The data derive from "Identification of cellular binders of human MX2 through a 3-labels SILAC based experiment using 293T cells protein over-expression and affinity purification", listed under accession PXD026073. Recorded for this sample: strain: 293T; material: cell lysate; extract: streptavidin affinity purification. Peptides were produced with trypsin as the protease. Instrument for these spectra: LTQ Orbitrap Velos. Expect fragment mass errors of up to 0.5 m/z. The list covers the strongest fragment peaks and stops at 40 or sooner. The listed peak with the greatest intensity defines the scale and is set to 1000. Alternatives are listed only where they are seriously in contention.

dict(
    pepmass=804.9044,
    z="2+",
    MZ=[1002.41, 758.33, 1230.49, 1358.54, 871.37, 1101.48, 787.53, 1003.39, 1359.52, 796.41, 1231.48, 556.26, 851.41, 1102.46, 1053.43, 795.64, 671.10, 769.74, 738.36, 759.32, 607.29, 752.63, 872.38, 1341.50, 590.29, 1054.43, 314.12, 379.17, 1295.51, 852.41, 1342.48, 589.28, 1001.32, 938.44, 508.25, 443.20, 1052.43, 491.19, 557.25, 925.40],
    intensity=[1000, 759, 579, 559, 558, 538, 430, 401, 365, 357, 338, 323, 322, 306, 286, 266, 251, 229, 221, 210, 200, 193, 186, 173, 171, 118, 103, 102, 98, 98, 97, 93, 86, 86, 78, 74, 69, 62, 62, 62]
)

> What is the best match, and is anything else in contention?
NK[Label:13C(6)15N(2)]QEVMISDLEER[Label:13C(6)15N(4)]
Confidence: almost certain
Alternative assignments: -

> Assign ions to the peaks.
y2 = 314.12, b3 = 379.17, y3 = 443.20, b4-NH3 = 491.19, b4 = 508.25, y4 = 556.26, y4 isotope = 557.25, b5-H2O = 589.28, b5-NH3 = 590.29, b5 = 607.29, b6 = 738.36, y6 = 758.33, y6 isotope = 759.32, p-H2O++ = 795.64, b7 = 851.41, b7 isotope = 852.41, y7 = 871.37, y7 isotope = 872.38, b8 = 938.44, y8 = 1002.41, y8 isotope = 1003.39, b9 = 1053.43, b9 isotope = 1054.43, y9 = 1101.48, y9 isotope = 1102.46, y10 = 1230.49, y10 isotope = 1231.48, b11 = 1295.51, y11-NH3 = 1341.50, y11-NH3 isotope = 1342.48, y11 = 1358.54, y11 isotope = 1359.52

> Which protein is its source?
Myosin-10 (MYH10, P35580), residues 1030 to 1042.

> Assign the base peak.
The ion y8 gives the peak at m/z 1002.41; it corresponds to the last 8 residues (MISDLEER), charge 1+.

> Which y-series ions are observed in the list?
y2, y3, y4, y6, y7, y8, y9, y10 and y11.

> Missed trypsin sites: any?
Missed cleavages: none.